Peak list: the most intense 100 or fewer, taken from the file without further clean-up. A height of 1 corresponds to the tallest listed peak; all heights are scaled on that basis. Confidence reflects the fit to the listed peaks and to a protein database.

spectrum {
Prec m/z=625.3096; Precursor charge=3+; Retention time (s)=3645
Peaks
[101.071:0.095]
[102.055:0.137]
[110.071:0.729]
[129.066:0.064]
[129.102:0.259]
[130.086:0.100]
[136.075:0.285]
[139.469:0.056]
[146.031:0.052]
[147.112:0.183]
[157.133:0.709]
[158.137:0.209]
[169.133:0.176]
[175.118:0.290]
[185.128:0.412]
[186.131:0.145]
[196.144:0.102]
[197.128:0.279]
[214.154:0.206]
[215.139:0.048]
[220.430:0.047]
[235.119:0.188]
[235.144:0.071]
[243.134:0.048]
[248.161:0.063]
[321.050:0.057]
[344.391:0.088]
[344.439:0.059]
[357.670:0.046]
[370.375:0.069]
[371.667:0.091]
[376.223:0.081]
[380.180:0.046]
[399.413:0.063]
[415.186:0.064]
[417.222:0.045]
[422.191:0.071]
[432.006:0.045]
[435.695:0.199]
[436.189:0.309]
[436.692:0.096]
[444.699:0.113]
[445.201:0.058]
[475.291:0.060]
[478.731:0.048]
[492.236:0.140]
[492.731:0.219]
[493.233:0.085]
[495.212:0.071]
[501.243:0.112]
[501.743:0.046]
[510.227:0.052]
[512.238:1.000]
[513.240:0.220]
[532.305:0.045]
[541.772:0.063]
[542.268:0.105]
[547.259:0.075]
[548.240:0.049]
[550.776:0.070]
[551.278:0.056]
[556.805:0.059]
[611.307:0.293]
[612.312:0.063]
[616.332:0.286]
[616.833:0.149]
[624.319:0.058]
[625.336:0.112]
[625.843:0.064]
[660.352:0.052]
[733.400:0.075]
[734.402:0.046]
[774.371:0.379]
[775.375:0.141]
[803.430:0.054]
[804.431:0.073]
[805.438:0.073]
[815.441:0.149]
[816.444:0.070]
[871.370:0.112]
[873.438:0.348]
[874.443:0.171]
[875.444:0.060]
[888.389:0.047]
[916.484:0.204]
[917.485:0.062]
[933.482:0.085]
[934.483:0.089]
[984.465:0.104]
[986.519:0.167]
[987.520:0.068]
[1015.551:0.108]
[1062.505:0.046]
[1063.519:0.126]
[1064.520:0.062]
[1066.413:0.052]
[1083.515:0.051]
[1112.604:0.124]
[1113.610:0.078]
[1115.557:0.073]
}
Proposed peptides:
- QLAHDGHELVYVPCHR (99%)
Precursor mass error: +0.9 ppm
Bonds covered: 8 of 15
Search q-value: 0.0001
Neutral mass: 1872.907 Da
Stretches of unproven order: Q1-H7, C14-H15
Explained peaks: 175.118 y1 | 415.186 y3 | 512.238 y4 | 611.307 y5 | 774.371 y6 | 873.438 y7 | 986.519 y8 | 1115.557 y9 | 380.180 b7(2+) | 888.389 b8 | 444.699 b8(2+) | 501.243 b9(2+) | 550.776 b10(2+) | 495.212 y4-17 | 547.259 b5-18 | 548.240 b5-17 | 371.667 b7-17(2+) | 871.370 b8-17 | 435.695 b8-18(2+) | 436.189 b8-17(2+) | 492.236 b9-18(2+) | 492.731 b9-17(2+) | 1083.515 b10-17 | 541.772 b10-18(2+) | 542.268 b10-17(2+) | 101.071 a1 | 214.154 a2 | 157.133 int(LA-28) | 169.133 int(VP-28) | 185.128 int(LA) | 197.128 int(VP) | 215.139 int(EL-28) | 243.134 int(EL) | 376.223 int(LVY) | 475.291 int(LVYV) | 102.055 E immonium | 110.071 H immonium | 136.075 Y immonium | 158.137 int(LA-28) iso1 | 186.131 int(LA) iso1 | 436.692 b8-17(2+) iso1 | 445.201 b8(2+) iso1 | 493.233 b9-17(2+) iso1 | 501.743 b9(2+) iso1 | 513.240 y4 iso1 | 551.278 b10(2+) iso1 | 612.312 y5 iso1 | 775.375 y6 iso1 | 874.443 y7 iso1 | 875.444 y7 iso2 | 987.520 y8 iso1

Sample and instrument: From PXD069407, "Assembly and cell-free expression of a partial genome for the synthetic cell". Recorded for this sample: material: cell-free expression reaction (PURE system); time: 16 h at 37 °C; extract: tryptic digest. The peptides result from digestion with trypsin. MS instrument: Q Exactive.